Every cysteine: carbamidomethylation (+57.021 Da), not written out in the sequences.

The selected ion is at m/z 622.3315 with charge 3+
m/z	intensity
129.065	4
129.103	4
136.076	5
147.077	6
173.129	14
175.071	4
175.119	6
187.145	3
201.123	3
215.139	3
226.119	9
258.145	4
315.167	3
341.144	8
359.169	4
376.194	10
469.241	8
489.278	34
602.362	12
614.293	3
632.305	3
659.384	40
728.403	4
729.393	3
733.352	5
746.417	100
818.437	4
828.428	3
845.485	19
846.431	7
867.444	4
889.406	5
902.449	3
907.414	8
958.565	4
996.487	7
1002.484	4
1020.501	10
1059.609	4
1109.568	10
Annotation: 175.119 y1 +R | 376.194 y3 +NS | 489.278 y4 +I | 602.362 y5 +I | 659.384 y6 +G | 746.417 y7 +S | 845.485 y8 +V | 958.565 y9 +L | 1059.609 y10 +T | 175.071 b2 +SS | 907.414 b8 | 1020.501 b9 +L | 359.169 y3-NH3 | 728.403 y7-H2O | 729.393 y7-NH3 | 889.406 b8-H2O | 1002.484 b9-H2O | 147.077 a2 | 187.145 int(TL-CO) | 215.139 int(TL) | 226.119 int(PQ) | 258.145 int(SGI) | 315.167 int(INS) | 341.144 int(PQD) | 469.241 int(PQDK) | 632.305 int(PQDKY) | 733.352 int(PQDKYT) | 136.076 Y immonium
Potential peptides:
1. SSPQDKYTLVSGIINSR: firm
Calculated mass: 1863.9690 Da
Bond coverage: 10 of 16
Order not fixed by the main ion series: P3-Y7, N15-S16

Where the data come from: Sample source (organism): Schistosoma mansoni. Sample details: material: esophageal fragment; time: adult, 45 days after mouse infection. For digestion, trypsin was used.